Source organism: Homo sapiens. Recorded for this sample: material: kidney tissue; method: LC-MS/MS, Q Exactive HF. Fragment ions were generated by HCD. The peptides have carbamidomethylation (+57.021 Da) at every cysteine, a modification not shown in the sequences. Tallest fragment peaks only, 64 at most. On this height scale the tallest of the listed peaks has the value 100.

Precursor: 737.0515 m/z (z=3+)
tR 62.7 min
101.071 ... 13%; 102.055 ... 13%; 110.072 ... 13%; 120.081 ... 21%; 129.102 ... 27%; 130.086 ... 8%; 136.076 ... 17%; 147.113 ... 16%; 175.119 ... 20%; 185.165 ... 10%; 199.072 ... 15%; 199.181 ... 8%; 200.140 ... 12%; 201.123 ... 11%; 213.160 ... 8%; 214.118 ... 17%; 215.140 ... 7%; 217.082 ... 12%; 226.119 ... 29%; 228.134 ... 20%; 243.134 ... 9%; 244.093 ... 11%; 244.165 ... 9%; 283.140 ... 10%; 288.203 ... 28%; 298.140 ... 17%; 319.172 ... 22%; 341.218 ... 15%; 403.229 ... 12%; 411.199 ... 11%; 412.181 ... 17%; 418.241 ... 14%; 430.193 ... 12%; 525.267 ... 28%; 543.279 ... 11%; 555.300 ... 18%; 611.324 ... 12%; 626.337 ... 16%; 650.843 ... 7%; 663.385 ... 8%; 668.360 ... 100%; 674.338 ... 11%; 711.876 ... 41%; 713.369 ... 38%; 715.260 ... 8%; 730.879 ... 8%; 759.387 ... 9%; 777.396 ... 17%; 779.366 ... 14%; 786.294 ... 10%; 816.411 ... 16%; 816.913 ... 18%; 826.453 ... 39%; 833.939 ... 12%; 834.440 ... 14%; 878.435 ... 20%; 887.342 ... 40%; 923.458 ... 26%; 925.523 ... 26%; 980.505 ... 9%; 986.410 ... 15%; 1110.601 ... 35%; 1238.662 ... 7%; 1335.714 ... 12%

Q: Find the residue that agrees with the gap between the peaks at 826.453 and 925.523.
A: The spacing of 99.070 matches valine (V), whose residue mass is 99.068.

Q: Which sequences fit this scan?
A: ESVNLLMSPQGQVLSAHVSGR, probability 99%

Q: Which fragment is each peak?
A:
101.071: immonium Q
102.055: a1
110.072: immonium H
175.119: y1
185.165: int. VL-CO
199.072: b2-H2O
200.140: int. NL-CO
201.123: int. LS
213.160: int. VL
214.118: int. VN
217.082: b2
226.119: int. PQ
228.134: int. NL
283.140: int. PQG
298.140: b3-H2O
319.172: y3
341.218: int. NLL
411.199: int. PQGQ
412.181: b4-H2O
418.241: y4
430.193: b4
525.267: b5-H2O
543.279: b5
555.300: y5
611.324: y12-NH3++
626.337: y6
668.360: y13++
711.876: y14++
713.369: y7
777.396: y15++
826.453: y8
833.939: y16++
834.440: y16++ iso1
925.523: y9
980.505: b19-H2O++
1110.601: y11
1238.662: y12
1335.714: y13

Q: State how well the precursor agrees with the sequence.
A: The expected m/z is 737.0513, making the error +0.3 ppm.